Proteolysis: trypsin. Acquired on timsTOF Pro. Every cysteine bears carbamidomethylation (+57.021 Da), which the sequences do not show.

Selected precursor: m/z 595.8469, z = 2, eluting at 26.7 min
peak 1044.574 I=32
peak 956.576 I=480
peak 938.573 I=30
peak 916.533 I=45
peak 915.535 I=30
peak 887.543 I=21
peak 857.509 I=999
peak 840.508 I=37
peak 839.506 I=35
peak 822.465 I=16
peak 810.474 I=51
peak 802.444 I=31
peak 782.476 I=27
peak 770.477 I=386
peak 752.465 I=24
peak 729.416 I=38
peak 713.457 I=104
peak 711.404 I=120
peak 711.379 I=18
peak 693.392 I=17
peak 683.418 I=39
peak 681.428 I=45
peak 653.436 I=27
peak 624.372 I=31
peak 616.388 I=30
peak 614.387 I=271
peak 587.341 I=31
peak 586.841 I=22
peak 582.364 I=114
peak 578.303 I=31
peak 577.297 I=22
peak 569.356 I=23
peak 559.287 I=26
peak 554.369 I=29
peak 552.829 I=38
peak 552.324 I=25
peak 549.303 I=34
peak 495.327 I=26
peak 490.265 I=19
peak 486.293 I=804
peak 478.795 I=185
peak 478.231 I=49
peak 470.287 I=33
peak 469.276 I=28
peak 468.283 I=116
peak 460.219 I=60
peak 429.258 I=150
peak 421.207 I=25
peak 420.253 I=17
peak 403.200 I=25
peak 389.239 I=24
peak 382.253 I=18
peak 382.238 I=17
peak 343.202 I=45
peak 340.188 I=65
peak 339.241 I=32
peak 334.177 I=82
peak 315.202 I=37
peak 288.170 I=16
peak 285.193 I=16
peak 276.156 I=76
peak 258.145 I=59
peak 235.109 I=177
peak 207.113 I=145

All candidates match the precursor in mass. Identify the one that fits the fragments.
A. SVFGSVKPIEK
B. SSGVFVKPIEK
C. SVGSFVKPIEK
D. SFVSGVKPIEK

D.

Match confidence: confident
Annotated peaks:
y2	276.156
y3	389.239
y4	486.293
y5	614.387
y6	713.457
y7	770.477
y8	857.509
y8++	429.258
y9	956.576
y9++	478.795
y10++	552.324
b2	235.109
b3	334.177
b4	421.207
b5	478.231
b6	577.297
b8	802.444
b9	915.535
b10	1044.574
y2-H2O	258.145
y4-H2O	468.283
y7-H2O	752.465
y8-H2O	839.506
y8-H2O++	420.253
y9-H2O	938.573
b4-H2O	403.200
b5-H2O	460.219
b6-H2O	559.287
a2	207.113
a6	549.303
prec-H2O++	586.841
internal GVK	285.193
internal KPI	339.241
internal PIE	340.188
prec-H2O++ iso1	587.341
y8-H2O iso1	840.508